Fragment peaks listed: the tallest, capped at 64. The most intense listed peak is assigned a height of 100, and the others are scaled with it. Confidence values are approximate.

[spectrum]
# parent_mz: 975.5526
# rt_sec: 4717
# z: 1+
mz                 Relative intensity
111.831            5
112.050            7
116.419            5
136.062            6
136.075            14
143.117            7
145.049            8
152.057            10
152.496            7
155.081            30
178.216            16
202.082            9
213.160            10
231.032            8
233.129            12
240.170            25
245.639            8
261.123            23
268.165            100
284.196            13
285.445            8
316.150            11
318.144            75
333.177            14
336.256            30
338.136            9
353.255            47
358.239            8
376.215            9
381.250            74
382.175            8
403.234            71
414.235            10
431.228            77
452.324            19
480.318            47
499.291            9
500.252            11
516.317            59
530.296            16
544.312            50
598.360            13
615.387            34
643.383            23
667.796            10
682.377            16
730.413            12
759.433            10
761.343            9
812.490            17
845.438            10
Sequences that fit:
#1 YPGIIVSNI [0.99]
Matched intensity: 64% | Bonds covered: 7 of 8 | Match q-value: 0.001 | Protein match: Dehydrogenase/reductase SDR family member 7 (DHRS7, Q9Y394) | Observed mass: 974.545 Da
Peak annotations:
| m/z | ion |
|---|---|
| 333.177 | y3 |
| 812.490 | y8 |
| 261.123 | b2 |
| 318.144 | b3 |
| 431.228 | b4 |
| 544.312 | b5 |
| 643.383 | b6 |
| 730.413 | b7 |
| 414.235 | y4-H2O |
| 233.129 | a2 |
| 403.234 | a4 |
| 516.317 | a5 |
| 615.387 | a6 |
| 268.165 | int. PGI |
| 284.196 | int. GII |
| 381.250 | int. PGII |
| 480.318 | int. PGIIV |
| 136.075 | immonium Y |

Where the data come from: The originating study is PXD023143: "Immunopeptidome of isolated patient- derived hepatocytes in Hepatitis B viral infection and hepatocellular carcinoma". Derived from Homo sapiens. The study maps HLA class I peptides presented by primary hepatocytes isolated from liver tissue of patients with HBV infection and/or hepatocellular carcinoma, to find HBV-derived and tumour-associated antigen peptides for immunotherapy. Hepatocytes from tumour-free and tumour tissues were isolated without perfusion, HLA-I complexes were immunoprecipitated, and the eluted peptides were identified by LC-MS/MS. The sample: extract: HLA-I bound peptides (immunoprecipitation). Measurement was carried out with no protease digestion. For these measurements the instrument was Orbitrap Fusion Lumos and fragmentation was done by HCD.